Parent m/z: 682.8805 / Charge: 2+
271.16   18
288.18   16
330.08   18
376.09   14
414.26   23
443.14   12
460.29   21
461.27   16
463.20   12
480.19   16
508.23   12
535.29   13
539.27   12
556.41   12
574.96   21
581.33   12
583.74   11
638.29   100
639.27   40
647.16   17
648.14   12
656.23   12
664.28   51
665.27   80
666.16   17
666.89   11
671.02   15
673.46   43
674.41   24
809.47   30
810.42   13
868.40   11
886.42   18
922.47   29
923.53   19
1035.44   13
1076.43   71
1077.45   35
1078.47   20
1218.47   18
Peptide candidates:
- SELLLQSNPVHK	near certain, 99%
Modified residues: none
Theoretical neutral mass: 1363.7460 Da
Precursor mass error: +0.4 ppm
Share of listed intensity explained: 34%
Taxon: Ceratopteris richardii
Measured neutral mass: 1363.746 Da
Residues the ladder does not order: S1-E2, Q6-N8, P9-H11
Peak assignments: 330.08 b3; 443.14 b4; 463.20 y4-17; 480.19 y4; 539.27 b5-17; 556.41 b5; 574.96 y10^2; 664.28 y6-17; 673.46 p-18^2; 809.47 y7; 810.42 y7 iso1; 868.40 b8-17; 922.47 y8; 923.53 y8 iso1; 1035.44 y9; 1218.47 b11

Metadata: The sample originates from Ceratopteris richardii. Enzyme: trypsin. The instrument used was Orbitrap Fusion. Low-resolution MS/MS; allow 0.5 m/z on fragment masses.